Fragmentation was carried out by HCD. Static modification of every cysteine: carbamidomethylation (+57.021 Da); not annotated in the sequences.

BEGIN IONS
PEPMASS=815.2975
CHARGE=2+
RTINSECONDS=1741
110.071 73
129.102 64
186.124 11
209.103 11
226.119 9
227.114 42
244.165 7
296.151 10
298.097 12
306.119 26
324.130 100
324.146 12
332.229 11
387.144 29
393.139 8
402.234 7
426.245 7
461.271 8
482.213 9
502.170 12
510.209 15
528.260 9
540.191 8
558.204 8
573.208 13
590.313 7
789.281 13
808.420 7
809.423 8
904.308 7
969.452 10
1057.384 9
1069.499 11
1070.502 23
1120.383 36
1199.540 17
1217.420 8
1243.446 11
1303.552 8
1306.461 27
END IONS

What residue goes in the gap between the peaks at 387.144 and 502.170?
The difference is 115.026, which corresponds to aspartate (D), residue mass 115.027.

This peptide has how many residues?
Residues: 14.

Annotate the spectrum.
227.114 [y2 +HA]; 387.144 [y3 +C]; 502.170 [y4 +D]; 573.208 [y5 +A]; 789.281 [y7 +SE]; 904.308 [y8 +D]; 1120.383 [y10 +SE]; 1306.461 [y11 +W]; 324.130 [b3 +DAH]; 510.209 [b4 +W]; 1057.384 [b9]; 1243.446 [b11 +AD]; 209.103 [y2-H2O]; 306.119 [b3-H2O]; 482.213 [a4]; 296.151 [int(HW-CO)]; 298.097 [int(CH)]; 324.146 [int(HW)]; 110.071 [Imm-H]

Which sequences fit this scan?
DAHWSEDSEADCHA (99%)

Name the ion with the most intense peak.
The ion observed at m/z 324.130 is b3. It represents the first 3 residues (DAH), charge 1+.

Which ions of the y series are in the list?
y2, y3, y4, y5, y7, y8, y10 and y11.

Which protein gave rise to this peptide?
ADP-ribose pyrophosphatase, mitochondrial (NUDT9, Q9BW91), residues 336 to 349.

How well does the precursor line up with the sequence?
The error is +0.4 ppm relative to the theoretical m/z of 815.2972.